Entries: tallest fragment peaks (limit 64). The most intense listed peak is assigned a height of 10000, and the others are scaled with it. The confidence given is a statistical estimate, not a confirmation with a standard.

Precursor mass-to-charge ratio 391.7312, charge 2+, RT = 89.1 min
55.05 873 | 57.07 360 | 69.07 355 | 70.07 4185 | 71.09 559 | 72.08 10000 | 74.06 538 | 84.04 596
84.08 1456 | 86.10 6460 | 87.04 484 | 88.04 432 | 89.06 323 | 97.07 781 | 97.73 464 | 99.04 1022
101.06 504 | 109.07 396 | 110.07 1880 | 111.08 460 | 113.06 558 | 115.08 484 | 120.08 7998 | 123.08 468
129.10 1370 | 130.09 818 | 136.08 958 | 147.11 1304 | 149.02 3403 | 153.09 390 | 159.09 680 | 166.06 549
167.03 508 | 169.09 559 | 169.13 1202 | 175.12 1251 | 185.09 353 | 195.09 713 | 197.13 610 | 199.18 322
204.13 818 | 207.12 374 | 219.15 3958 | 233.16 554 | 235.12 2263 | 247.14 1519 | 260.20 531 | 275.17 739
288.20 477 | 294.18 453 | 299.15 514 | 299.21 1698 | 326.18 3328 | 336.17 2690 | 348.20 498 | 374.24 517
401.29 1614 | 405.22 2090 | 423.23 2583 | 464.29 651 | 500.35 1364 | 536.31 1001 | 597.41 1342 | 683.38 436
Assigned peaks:
- 70.07: immonium P
- 72.08: immonium V
- 86.10: immonium L/I
- 110.07: immonium H
- 120.08: immonium F
- 195.09: internal-HG
- 207.12: internal-PH-CO
- 219.15: a2+
- 235.12: internal-PH
- 247.14: b2+
- 326.18: y3+
- 348.20: internal-IPH
- 405.22: y4-H2O+
- 423.23: y4+
- 536.31: y5+
- 683.38: y6+
Sequence: VFIPHGL
Confidence: 0.60
Not ruled out: -
Observed mass: 781.448 Da

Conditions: Source organism: Mus musculus. Recorded for this sample: material: whole brain; genotype: wild type (Grb2 fl/fl control). Protein cleavage by trypsin. Measured on Q Exactive Plus (HCD).